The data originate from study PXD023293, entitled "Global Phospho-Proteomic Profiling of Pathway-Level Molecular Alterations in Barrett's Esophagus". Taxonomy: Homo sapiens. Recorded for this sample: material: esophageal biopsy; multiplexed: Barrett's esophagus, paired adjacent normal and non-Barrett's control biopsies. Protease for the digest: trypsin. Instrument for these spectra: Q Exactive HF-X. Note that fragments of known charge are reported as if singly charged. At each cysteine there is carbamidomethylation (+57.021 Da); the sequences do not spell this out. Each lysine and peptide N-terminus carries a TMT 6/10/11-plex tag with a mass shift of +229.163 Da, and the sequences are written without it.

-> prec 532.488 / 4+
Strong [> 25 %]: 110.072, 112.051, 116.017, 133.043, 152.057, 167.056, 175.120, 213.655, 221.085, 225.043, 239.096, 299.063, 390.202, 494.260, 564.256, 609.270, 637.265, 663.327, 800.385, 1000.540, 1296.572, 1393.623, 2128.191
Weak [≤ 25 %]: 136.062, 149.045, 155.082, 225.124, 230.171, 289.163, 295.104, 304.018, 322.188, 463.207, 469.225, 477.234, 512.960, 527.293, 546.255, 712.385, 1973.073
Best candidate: CSCPPGAACHHVTGACR
Estimated probability: 99%
Formula: C81[13C]4H136N29[15N]O26S4
Share of listed intensity explained: 39%
Backbone bonds with an ion: 11 of 16
Source protein: Multiple epidermal growth factor-like domains protein 6 (MEGF6, O75095)
Protein positions: 1132-1148
Measured neutral mass: 2125.923 Da
Ion assignments:
- 175.120: y(1)
- 463.207: y(4)
- 564.256: y(5)
- 663.327: y(6)
- 800.385: y(7)
- 469.225: y(8)^2
- 1296.572: y(12)
- 1393.623: y(13)
- 390.202: b(1)
- 477.234: b(2)
- 637.265: b(3)
- 609.270: a(3)
- 110.072: H immonium
- 133.043: C(cam) immonium
- 230.171: whole tag